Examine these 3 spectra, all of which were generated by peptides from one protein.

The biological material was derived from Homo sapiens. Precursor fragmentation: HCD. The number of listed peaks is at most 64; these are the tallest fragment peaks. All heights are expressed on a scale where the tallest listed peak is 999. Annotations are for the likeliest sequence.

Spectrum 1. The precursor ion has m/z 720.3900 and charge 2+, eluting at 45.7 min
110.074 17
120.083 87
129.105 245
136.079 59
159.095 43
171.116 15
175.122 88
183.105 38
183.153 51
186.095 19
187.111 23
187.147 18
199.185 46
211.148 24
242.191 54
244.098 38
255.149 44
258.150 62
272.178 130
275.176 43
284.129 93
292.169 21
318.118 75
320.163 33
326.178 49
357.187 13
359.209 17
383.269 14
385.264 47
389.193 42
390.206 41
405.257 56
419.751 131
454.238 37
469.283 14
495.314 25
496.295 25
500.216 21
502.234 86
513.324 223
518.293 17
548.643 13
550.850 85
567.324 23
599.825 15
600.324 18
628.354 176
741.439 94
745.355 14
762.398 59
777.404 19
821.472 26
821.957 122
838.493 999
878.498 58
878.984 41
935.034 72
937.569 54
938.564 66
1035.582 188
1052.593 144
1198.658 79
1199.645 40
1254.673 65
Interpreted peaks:
| m/z | ion |
|---|---|
| 175.12 | y1 +R |
| 272.18 | y2 +P |
| 385.26 | y3 +L |
| 513.32 | y4 +Q |
| 628.35 | y5 +D |
| 741.44 | y6 +L |
| 838.49 | y7 +P |
| 419.75 | y7++ |
| 937.57 | y8 +V |
| 469.28 | y8++ |
| 1052.59 | y9 +D |
| 255.15 | y2-NH3 |
| 495.31 | y4-H2O |
| 496.30 | y4-NH3 |
| 821.47 | y7-NH3 |
| 211.15 | b2-NH3 |
| 326.18 | internal PLD |
| 454.24 | internal PLDQ |
| 567.32 | internal PLDQL |
Peptide call: KVC(cam)DVPLDQLPR (99%)

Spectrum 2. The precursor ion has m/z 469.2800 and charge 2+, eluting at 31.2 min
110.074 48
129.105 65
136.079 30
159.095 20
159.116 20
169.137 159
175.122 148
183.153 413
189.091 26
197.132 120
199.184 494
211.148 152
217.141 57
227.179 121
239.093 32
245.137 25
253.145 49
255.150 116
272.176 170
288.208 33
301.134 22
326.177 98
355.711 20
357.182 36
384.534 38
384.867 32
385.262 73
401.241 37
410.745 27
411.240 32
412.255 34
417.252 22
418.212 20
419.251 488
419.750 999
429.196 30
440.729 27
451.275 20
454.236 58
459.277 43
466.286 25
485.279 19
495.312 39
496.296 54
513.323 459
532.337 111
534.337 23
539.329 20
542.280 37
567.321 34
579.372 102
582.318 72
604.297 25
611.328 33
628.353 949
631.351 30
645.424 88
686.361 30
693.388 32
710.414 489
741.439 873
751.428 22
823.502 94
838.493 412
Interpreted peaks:
| m/z | ion |
|---|---|
| 175.12 | y1 +R |
| 272.18 | y2 +P |
| 385.26 | y3 +L |
| 513.32 | y4 +Q |
| 628.35 | y5 +D |
| 741.44 | y6 +L |
| 838.49 | y7 +P |
| 419.75 | y7++ |
| 197.13 | b2 +VP |
| 255.15 | y2-NH3 |
| 495.31 | y4-H2O |
| 496.30 | y4-NH3 |
| 611.33 | y5-NH3 |
| 410.75 | y7-H2O++ |
| 411.24 | y7-NH3++ |
| 169.14 | a2 |
| 183.15 | internal PL-CO |
| 211.15 | internal PL |
| 326.18 | internal PLD |
| 357.18 | internal LDQ |
| 454.24 | internal PLDQ |
| 567.32 | internal PLDQL |
Peptide call: VPLDQLPR (99%)

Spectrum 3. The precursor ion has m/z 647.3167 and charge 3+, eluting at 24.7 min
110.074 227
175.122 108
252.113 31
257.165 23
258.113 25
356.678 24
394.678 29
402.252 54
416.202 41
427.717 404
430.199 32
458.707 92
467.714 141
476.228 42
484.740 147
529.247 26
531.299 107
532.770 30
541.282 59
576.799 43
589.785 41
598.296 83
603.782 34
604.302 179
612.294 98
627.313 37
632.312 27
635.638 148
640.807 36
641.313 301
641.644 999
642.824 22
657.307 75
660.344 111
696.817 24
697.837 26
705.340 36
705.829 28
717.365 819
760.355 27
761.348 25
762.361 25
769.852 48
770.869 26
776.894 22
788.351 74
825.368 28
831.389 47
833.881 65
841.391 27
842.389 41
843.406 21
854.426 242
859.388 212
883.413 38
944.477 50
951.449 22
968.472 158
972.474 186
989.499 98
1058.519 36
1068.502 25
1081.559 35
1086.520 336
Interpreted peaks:
| m/z | ion |
|---|---|
| 175.12 | y1 +R |
| 402.25 | y3 +QV |
| 531.30 | y4 +E |
| 660.34 | y5 +E |
| 717.37 | y6 +G |
| 854.43 | y7 +H |
| 427.72 | y7++ |
| 968.47 | y8 +N |
| 484.74 | y8++ |
| 1081.56 | y9 +L |
| 541.28 | y9++ |
| 576.80 | y10++ +A |
| 640.81 | b11++ |
| 705.34 | b12++ +E |
| 769.85 | b13++ +E |
| 833.88 | b14++ +Q |
| 883.41 | b15++ +V |
| 257.17 | y2-NH3 |
| 951.45 | y8-NH3 |
| 476.23 | y8-NH3++ |
| 532.77 | y9-NH3++ |
| 705.83 | y12-NH3++ |
| 842.39 | b7-NH3 |
| 632.31 | b11-NH3++ |
| 696.82 | b12-NH3++ |
| 761.35 | b13-NH3++ |
| 825.37 | b14-NH3++ |
| 641.31 | precursor-H2O+++ |
| 641.64 | precursor-NH3+++ |
| 252.11 | internal NH |
| 258.11 | internal EQ |
| 110.07 | H immonium |
Peptide call: LNREQM(ox)ALNHGEEQVR (90%)

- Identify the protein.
  Bisphosphoglycerate mutase (BPGM, P07738).

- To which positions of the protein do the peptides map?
  LNREQMALNHGEEQVR (98-113), KVCDVPLDQLPR (143-154), VPLDQLPR (147-154).

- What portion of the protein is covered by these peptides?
  Together they cover 28 out of 259 residues (11%).